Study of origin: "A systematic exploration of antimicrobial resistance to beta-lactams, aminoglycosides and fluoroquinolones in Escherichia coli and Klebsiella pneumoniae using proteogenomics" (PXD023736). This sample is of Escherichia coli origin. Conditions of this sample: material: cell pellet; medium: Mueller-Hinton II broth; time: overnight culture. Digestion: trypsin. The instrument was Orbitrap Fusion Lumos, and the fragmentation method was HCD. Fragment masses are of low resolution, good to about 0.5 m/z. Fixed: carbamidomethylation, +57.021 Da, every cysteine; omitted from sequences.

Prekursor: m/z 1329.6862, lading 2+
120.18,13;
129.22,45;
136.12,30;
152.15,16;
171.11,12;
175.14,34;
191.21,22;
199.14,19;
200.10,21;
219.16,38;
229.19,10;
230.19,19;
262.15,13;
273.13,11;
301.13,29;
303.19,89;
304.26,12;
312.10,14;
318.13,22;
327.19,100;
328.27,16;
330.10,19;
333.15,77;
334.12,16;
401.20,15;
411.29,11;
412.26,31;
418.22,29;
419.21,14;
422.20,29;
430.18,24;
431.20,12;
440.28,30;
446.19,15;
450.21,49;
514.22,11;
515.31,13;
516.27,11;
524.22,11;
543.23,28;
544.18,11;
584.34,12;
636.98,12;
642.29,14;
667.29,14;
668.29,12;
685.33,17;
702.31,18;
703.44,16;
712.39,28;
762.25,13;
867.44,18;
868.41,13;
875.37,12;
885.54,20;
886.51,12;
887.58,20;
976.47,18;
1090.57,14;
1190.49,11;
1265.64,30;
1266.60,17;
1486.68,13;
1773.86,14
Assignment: AFNLPTKLPEGYHTLTLTQDDQR (prob. 99%)
PTMs: none | Elemental formula: C118H184N32O38 | Theoretical neutral mass: 2657.3449 Da | Precursor mass error: +4.9 ppm | Share of listed intensity explained: 39% | Bond coverage: 12 of 22
Annotated peaks: 175.14: y1; 303.19: y2; 418.22: y3; 762.25: y6; 875.37: y7; 976.47: y8; 1190.49: y10; 1773.86: y15; 887.58: y15++; 219.16: b2; 333.15: b3; 446.19: b4; 543.23: b5; 885.54: b8; 401.20: y3-NH3; 867.44: b8-H2O; 191.21: a2; 515.31: a5; 120.18: imm. F; 136.12: imm. Y; 544.18: b5 M+1; 886.51: b8 M+1